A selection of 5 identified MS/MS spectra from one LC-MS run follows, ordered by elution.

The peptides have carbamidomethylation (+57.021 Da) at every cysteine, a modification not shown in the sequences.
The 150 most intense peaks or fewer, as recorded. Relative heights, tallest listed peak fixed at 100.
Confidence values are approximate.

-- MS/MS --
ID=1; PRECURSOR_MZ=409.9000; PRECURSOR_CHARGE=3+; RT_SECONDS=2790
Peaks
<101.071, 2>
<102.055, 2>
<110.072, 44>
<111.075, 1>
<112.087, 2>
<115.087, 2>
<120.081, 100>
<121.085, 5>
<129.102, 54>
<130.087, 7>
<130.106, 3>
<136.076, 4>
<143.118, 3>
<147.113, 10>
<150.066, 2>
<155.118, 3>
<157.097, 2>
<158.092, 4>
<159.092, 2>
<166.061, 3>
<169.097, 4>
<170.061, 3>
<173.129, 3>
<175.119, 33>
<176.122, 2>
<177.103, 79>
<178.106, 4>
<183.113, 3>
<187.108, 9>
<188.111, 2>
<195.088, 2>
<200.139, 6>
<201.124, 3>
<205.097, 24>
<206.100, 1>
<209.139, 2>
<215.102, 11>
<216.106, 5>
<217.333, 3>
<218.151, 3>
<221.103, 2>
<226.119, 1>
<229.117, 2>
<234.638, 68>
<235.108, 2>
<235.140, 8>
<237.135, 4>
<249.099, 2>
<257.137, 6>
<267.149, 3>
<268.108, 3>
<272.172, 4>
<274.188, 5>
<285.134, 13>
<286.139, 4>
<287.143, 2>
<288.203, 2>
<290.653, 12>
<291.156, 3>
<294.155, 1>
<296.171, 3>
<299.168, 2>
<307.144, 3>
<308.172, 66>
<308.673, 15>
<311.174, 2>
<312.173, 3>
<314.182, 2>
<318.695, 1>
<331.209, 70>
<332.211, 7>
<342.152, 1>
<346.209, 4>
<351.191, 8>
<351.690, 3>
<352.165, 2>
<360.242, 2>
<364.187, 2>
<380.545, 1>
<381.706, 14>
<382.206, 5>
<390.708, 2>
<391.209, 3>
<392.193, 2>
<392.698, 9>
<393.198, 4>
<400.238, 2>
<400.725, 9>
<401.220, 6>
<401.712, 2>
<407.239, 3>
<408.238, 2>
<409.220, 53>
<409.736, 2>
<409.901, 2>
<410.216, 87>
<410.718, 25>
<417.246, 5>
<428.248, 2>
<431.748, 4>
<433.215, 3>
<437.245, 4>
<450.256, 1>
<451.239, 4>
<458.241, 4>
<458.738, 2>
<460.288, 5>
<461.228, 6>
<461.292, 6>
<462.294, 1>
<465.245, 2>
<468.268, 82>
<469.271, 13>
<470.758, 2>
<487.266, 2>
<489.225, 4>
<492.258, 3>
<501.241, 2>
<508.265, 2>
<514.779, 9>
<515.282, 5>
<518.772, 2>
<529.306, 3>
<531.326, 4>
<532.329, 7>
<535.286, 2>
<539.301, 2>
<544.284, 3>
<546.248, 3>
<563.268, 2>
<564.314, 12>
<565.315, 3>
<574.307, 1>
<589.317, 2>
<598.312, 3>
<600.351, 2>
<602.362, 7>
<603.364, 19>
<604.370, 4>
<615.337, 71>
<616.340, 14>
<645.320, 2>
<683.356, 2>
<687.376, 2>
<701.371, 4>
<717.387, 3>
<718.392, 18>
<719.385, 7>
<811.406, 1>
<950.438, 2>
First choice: AKLDVHFAGAAK
Est. probability: 99%
Could also be: -
Protein: Filamin-C (Flnc, Q8VHX6); Order not shown by the fragments: A1-K2, G9-A10
Fragment matches: 110.072 -> immonium H; 111.075 -> immonium H iso1; 120.081 -> immonium F; 121.085 -> immonium F iso1; 129.102 -> y1-H2O; 130.087 -> y1-NH3; 130.106 -> y1-H2O iso1; 147.113 -> y1; 183.113 -> b2-NH3; 200.139 -> b2; 201.124 -> y2-NH3; 218.151 -> y2; 346.209 -> y4; 351.191 -> y7++; 351.690 -> y7++ iso1; 400.725 -> y8++; 409.901 -> parent+++; 417.246 -> y5; 428.248 -> b4; 458.241 -> y9++; 458.738 -> y9++ iso1; 465.245 -> int LDVH; 514.779 -> y10++; 515.282 -> y10++ iso1; 564.314 -> y6; 565.315 -> y6 iso1; 701.371 -> y7
Looks chimeric with: GFFHGVR [z=2] - 175.119 -> y1; 205.097 -> b2; 274.188 -> y2; 331.209 -> y3; 352.165 -> b3; 468.268 -> y4; 489.225 -> b4; 546.248 -> b5; 615.337 -> y5

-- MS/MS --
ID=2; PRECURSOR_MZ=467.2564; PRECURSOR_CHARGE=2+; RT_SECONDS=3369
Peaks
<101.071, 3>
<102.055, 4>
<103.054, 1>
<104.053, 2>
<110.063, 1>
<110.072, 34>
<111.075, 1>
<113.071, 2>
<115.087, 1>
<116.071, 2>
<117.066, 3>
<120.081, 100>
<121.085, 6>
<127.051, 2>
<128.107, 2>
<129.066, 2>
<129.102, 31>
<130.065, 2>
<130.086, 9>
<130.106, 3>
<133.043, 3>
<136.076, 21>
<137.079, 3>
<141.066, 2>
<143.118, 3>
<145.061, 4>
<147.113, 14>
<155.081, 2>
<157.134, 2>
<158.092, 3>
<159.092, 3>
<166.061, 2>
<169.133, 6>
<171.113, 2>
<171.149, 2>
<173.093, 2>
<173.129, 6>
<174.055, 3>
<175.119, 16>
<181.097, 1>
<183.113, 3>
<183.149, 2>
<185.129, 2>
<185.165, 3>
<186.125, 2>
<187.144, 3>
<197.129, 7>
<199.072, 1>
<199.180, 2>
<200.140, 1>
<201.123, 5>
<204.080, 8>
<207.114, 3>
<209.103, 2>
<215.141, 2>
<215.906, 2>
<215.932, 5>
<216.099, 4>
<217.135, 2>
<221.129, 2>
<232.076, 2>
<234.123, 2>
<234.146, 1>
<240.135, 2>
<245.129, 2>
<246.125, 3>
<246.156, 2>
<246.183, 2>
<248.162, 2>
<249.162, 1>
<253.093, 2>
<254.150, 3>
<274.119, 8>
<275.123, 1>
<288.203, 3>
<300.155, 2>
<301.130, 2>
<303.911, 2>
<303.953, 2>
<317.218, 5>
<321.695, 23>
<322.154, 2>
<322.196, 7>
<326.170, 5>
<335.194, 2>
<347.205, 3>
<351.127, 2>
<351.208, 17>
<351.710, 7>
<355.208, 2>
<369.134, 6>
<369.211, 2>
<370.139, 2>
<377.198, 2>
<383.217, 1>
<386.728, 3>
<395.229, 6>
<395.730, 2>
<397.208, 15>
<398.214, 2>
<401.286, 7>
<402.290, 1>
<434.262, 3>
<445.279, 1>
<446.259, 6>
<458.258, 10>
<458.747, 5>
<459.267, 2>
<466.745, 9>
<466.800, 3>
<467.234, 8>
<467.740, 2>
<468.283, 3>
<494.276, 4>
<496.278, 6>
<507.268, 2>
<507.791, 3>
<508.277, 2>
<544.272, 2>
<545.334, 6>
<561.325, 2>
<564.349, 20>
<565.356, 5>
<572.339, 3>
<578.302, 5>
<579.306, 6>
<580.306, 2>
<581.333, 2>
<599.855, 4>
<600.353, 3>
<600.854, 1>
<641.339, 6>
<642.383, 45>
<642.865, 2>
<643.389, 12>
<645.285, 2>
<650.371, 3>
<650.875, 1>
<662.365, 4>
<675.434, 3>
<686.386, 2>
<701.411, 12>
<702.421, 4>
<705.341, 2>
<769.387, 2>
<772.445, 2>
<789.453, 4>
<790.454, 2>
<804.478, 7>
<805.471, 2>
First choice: GSFPVEAVK
Est. probability: 99%
Could also be: -
Protein: Pyruvate kinase PKLR (Pklr, P53657); Order not shown by the fragments: G1-S2
Fragment matches: 102.055 -> immonium E; 117.066 -> a2; 120.081 -> immonium F; 121.085 -> immonium F iso1; 127.051 -> b2-H2O; 129.102 -> y1-H2O; 130.086 -> y1-NH3; 130.106 -> y1-H2O iso1; 145.061 -> b2; 147.113 -> y1; 246.183 -> y2; 274.119 -> b3-H2O; 275.123 -> b3-H2O iso1; 300.155 -> int VEA; 317.218 -> y3; 321.695 -> y6++; 322.196 -> y6++ iso1; 326.170 -> int PVE; 395.229 -> y7++; 395.730 -> y7++ iso1; 397.208 -> int PVEA; 398.214 -> int PVEA iso1; 446.259 -> y4; 458.747 -> parent-NH3++; 496.278 -> int PVEAV; 545.334 -> y5; 642.383 -> y6; 643.389 -> y6 iso1; 769.387 -> b8-H2O; 789.453 -> y7; 790.454 -> y7 iso1

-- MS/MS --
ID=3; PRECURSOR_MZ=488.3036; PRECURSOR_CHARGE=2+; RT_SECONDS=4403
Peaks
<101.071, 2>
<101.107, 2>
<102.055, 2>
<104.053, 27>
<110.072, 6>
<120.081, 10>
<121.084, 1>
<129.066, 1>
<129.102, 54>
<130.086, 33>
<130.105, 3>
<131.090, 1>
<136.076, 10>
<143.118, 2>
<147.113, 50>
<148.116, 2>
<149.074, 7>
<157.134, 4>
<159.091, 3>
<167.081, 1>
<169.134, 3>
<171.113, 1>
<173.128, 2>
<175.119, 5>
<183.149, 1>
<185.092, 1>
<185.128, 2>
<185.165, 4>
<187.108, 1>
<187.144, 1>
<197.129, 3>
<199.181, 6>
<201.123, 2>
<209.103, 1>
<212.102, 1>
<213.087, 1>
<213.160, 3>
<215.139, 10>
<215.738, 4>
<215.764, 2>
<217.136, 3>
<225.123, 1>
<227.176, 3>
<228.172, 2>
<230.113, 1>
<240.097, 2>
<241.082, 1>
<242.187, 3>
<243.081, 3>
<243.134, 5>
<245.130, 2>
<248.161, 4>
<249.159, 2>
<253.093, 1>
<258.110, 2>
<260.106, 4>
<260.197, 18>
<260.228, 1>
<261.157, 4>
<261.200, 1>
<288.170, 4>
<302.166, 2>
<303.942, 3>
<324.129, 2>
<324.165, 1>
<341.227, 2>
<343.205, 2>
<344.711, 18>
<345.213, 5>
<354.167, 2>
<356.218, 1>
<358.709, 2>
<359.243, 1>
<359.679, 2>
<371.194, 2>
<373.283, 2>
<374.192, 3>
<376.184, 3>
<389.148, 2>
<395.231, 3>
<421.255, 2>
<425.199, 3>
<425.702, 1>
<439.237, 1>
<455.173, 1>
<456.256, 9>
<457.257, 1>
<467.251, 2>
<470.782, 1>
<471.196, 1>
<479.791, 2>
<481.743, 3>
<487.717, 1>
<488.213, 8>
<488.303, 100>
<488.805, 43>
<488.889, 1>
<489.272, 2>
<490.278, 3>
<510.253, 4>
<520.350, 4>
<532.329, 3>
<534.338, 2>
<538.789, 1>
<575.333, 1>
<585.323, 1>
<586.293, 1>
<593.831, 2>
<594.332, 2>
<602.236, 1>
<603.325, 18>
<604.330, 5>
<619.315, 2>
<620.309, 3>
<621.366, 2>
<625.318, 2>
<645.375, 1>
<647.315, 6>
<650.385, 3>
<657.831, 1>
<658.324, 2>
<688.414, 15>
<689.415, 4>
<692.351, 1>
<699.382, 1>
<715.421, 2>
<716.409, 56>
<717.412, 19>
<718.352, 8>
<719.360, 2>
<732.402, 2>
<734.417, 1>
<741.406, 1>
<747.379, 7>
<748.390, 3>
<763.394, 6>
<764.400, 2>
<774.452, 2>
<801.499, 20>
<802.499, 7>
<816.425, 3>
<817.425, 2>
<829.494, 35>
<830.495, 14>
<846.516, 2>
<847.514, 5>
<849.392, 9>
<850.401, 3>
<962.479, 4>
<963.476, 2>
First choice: ALRDFLLK
Est. probability: 99%
Could also be: -
Order not shown by the fragments: A1-L2
Fragment matches: 101.107 -> immonium K; 120.081 -> immonium F; 121.084 -> immonium F iso1; 129.102 -> y1-H2O; 130.086 -> y1-NH3; 130.105 -> y1-H2O iso1; 131.090 -> y1-NH3 iso1; 147.113 -> y1; 148.116 -> y1 iso1; 157.134 -> a2; 185.128 -> b2; 199.181 -> int LL-CO; 227.176 -> int LL; 242.187 -> y2-H2O; 260.197 -> y2; 261.200 -> y2 iso1; 302.166 -> b5++; 341.227 -> b3; 358.709 -> b6++; 373.283 -> y3; 376.184 -> int DFL; 456.256 -> b4; 457.257 -> b4 iso1; 479.791 -> parent-NH3++; 488.303 -> parent++; 488.805 -> parent++ iso1; 489.272 -> int DFLL; 520.350 -> y4; 575.333 -> a5; 586.293 -> b5-NH3; 603.325 -> b5; 604.330 -> b5 iso1; 688.414 -> a6; 689.415 -> a6 iso1; 699.382 -> b6-NH3; 716.409 -> b6; 717.412 -> b6 iso1; 774.452 -> y6-NH3; 801.499 -> a7; 802.499 -> a7 iso1; 829.494 -> b7; 830.495 -> b7 iso1
Looks chimeric with: MQELLMAHDFTK [z=3] - 248.161 -> y2; 260.106 -> b2; 389.148 -> b3; 395.231 -> y3; 510.253 -> y4; 647.315 -> y5; 718.352 -> y6; 849.392 -> y7; 962.479 -> y8

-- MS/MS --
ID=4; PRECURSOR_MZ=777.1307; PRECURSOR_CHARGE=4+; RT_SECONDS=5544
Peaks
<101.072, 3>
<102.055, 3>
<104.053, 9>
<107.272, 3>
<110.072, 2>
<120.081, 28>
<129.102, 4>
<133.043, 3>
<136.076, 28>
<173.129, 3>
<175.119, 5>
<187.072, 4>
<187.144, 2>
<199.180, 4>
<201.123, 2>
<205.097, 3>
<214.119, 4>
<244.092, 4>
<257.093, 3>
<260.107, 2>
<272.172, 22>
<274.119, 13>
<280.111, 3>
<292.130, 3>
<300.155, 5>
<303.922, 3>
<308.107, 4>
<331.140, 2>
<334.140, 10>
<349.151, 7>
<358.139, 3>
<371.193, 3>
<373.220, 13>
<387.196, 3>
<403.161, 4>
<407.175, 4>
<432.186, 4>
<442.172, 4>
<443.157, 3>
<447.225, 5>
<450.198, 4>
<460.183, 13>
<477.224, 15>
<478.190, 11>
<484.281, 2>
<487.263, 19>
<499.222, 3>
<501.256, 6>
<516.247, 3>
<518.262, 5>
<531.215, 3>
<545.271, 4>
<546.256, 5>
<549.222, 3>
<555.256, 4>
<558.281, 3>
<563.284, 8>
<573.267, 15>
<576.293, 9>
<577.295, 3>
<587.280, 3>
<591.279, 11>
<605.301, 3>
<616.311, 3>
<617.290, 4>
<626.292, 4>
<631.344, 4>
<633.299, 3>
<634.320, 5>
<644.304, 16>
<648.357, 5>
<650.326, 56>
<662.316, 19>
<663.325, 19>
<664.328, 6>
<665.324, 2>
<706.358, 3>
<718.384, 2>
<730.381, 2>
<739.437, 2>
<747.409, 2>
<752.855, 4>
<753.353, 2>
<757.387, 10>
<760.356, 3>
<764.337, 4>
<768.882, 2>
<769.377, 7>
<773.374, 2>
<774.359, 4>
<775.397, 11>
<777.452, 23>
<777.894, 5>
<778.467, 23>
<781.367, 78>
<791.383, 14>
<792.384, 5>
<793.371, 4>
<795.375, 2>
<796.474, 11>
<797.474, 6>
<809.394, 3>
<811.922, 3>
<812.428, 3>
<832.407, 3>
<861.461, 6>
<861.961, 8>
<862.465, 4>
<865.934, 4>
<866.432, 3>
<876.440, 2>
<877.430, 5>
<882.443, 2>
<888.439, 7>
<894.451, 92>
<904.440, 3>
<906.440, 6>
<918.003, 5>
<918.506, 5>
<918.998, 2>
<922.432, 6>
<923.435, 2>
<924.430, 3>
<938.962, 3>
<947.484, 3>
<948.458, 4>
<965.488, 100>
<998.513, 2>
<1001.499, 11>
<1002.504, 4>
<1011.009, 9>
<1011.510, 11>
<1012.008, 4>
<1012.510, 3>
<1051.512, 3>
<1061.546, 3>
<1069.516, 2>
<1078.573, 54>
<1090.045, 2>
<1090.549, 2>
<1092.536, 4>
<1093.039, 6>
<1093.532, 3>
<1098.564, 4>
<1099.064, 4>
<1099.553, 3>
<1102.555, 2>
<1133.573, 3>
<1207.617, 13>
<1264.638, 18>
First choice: CFVKLPEGTTPEKYLGAEYMQSVGNMR
Est. probability: 90%
Could also be: -
Protein: Serotransferrin (Tf, Q921I1); Order not shown by the fragments: C1-F2, K4-L5, P6-T10, P11-E18, G24-M26
Fragment matches: 101.072 -> immonium Q; 102.055 -> immonium E; 104.053 -> immonium M; 120.081 -> immonium F; 133.043 -> a1; 136.076 -> immonium Y; 175.119 -> y1; 280.111 -> a2; 308.107 -> b2; 407.175 -> b3; 477.224 -> y4; 558.281 -> b10-H2O++; 576.293 -> y5; 577.295 -> y5 iso1; 648.357 -> b5; 663.325 -> y6; 664.328 -> y6 iso1; 773.374 -> y7-H2O; 774.359 -> y7-NH3; 791.383 -> y7; 792.384 -> y7 iso1; 922.432 -> y8; 923.435 -> y8 iso1; 1011.009 -> b18++; 1011.510 -> b18++ iso1; 1012.008 -> b18++ iso2; 1012.510 -> b18++ iso3; 1092.536 -> b19++; 1093.039 -> b19++ iso1; 1093.532 -> b19++ iso2; 1133.573 -> b10

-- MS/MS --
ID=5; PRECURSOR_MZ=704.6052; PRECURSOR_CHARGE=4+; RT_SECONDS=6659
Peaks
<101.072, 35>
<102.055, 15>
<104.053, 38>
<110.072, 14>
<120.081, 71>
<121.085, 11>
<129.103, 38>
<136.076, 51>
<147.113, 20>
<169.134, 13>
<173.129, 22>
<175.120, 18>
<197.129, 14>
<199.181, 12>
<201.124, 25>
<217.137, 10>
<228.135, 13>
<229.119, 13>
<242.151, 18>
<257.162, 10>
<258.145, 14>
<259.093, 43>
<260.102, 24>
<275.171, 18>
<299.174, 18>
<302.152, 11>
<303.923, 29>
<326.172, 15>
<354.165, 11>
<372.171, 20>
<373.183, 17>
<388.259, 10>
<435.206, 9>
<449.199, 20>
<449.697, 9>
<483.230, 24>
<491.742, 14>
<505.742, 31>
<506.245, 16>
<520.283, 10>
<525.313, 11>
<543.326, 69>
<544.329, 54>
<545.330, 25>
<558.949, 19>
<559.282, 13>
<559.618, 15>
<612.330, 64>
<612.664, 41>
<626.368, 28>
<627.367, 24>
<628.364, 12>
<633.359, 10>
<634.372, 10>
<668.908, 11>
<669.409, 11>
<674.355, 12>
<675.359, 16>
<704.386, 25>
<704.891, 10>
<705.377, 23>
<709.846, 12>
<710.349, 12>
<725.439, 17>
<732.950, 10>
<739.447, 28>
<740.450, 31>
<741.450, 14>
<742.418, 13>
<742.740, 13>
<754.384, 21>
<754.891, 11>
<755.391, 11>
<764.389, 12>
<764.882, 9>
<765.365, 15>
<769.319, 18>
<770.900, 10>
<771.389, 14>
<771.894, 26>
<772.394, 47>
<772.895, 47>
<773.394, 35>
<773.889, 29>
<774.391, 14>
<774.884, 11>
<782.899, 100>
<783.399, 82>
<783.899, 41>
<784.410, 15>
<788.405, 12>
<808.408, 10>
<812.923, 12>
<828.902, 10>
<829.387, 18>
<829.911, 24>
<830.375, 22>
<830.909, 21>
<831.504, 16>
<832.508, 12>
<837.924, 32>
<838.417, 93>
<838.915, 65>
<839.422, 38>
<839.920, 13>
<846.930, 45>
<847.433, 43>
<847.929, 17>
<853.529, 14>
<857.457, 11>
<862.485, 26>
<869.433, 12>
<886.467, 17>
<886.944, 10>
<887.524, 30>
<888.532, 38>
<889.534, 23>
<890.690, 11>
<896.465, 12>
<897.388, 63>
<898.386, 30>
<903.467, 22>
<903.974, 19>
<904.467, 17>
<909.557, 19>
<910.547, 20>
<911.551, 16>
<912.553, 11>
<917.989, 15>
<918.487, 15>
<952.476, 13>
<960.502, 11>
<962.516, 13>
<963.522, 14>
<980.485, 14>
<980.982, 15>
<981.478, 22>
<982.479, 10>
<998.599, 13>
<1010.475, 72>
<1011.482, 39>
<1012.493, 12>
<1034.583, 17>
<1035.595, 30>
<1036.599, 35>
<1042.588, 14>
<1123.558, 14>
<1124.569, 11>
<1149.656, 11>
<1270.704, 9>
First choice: SFHSFYQLLQGGSEQMLHSLHLQK
Est. probability: 99%
Could also be: -
Protein: Unconventional myosin-Id (Myo1d, Q5SYD0); Order not shown by the fragments: S1-H3, S4-Q7, G12-L17, S19-L20
Fragment matches: 101.072 -> immonium Q; 102.055 -> immonium E; 104.053 -> immonium M; 110.072 -> immonium H; 120.081 -> immonium F; 121.085 -> immonium F iso1; 129.103 -> y1-H2O; 136.076 -> immonium Y; 147.113 -> y1; 257.162 -> y2-H2O; 258.145 -> y2-NH3; 275.171 -> y2; 299.174 -> int LQG; 372.171 -> b3; 388.259 -> y3; 449.199 -> b7++; 449.697 -> b7++ iso1; 505.742 -> b8++; 506.245 -> b8++ iso1; 525.313 -> y4; 725.439 -> y6; 754.384 -> y13++; 754.891 -> y13++ iso1; 755.391 -> y13++ iso2; 782.899 -> y14++; 783.399 -> y14++ iso1; 783.899 -> y14++ iso2; 837.924 -> y15-H2O++; 838.417 -> y15-NH3++; 838.915 -> y15-NH3++ iso1; 839.422 -> y15-NH3++ iso2; 839.920 -> y15-NH3++ iso3; 846.930 -> y15++; 847.433 -> y15++ iso1; 847.929 -> y15++ iso2; 862.485 -> y7; 897.388 -> b7; 898.386 -> b7 iso1; 903.467 -> y16++; 903.974 -> y16++ iso1; 982.479 -> a8; 1010.475 -> b8; 1011.482 -> b8 iso1; 1012.493 -> b8 iso2; 1123.558 -> b9; 1124.569 -> b9 iso1

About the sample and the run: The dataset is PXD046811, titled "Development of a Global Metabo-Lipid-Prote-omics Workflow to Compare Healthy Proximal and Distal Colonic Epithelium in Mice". Material from Mus musculus was analysed. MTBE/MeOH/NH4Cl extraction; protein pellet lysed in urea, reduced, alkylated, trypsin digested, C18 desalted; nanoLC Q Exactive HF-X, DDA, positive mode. Recorded for this sample: genotype: wild type; health: healthy. The sample was digested using trypsin. The instrument in this experiment was Q Exactive HF-X; ions were fragmented by HCD.